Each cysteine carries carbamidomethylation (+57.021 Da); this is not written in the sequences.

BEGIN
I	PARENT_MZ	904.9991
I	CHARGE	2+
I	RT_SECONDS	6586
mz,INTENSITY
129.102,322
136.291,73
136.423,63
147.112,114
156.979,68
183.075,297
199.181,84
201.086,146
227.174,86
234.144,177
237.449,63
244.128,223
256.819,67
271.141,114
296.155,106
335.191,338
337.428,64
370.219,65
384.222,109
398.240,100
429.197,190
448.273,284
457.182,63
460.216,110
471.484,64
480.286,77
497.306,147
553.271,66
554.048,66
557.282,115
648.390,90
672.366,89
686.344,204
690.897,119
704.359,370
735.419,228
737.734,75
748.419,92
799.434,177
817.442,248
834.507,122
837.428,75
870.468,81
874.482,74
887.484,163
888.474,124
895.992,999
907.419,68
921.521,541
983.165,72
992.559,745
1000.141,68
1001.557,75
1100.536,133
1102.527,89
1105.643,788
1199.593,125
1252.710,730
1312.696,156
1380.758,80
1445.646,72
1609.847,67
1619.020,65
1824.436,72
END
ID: [+42.0106]-ASLDKFLASVSTVLTSK
Confidence: confident
Theoretical neutral mass: 1807.9931 Da
Precursor error: -5.2 ppm
Share of listed intensity explained: 68%
Taxon: Homo sapiens
Neutral mass: 1807.984 Da
Assignments:
y1-H2O	129.102
y1	147.112
b2-H2O	183.075
b2	201.086
y2	234.144
internal DK	244.128
y3	335.191
b4	429.197
y4	448.273
y6	648.390
b13-H2O(2+)	672.366
b6-H2O	686.344
b6	704.359
y7	735.419
y14(2+)	748.419
b7-H2O	799.434
b7	817.442
b8-H2O	870.468
b8	888.474
p-H2O(2+)	895.992
y9	921.521
y10	992.559
y11	1105.643
y12	1252.710

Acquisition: Organism of origin: Homo sapiens. How were the ions fragmented? By HCD.